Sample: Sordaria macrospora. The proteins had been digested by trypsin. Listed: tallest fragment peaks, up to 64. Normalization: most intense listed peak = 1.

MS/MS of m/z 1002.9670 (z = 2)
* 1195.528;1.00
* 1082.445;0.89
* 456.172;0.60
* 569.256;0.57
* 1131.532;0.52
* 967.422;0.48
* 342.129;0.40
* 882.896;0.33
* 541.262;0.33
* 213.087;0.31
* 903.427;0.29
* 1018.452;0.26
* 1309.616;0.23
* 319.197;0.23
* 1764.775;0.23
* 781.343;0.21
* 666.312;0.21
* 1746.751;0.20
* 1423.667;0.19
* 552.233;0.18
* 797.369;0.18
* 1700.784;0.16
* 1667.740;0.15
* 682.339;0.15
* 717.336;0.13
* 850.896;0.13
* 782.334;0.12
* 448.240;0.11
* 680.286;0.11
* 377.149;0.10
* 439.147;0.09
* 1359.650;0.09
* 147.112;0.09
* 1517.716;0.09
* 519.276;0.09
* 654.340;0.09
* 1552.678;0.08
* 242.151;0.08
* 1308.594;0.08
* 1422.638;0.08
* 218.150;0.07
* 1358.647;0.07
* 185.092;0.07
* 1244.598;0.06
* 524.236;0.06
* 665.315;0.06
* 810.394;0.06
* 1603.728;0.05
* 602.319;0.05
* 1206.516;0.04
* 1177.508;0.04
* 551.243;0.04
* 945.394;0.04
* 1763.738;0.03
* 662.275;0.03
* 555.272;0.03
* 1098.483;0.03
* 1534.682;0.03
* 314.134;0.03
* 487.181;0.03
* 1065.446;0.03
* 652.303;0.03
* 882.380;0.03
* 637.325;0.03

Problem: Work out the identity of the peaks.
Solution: y1 147.112; y2 218.150; b3 242.151; y3 319.197; internal PDE 342.129; y4 448.240; internal PDEN 456.172; y5 519.276; internal PDENI 569.256; y6 666.312; b7-NH3 680.286; internal PDENIL 682.339; y7-CH4SO 717.336; y7 781.343; b8 810.394; y15++ 882.380; y8 967.422; y9-CH4SO 1018.452; y9 1082.445; y10-CH4SO 1131.532; y10-H2O 1177.508; y10 1195.528; y11 1308.594; y12 1422.638; y13-NH3 1534.682; y15-NH3 1746.751

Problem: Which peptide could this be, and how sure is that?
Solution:
  AGIPDENILDWDM[+15.9949]AETAK - confident, 99%

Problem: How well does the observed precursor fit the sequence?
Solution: Theoretical m/z = 1002.9646, thus error = +2.4 ppm.

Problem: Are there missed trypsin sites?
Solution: No site was missed.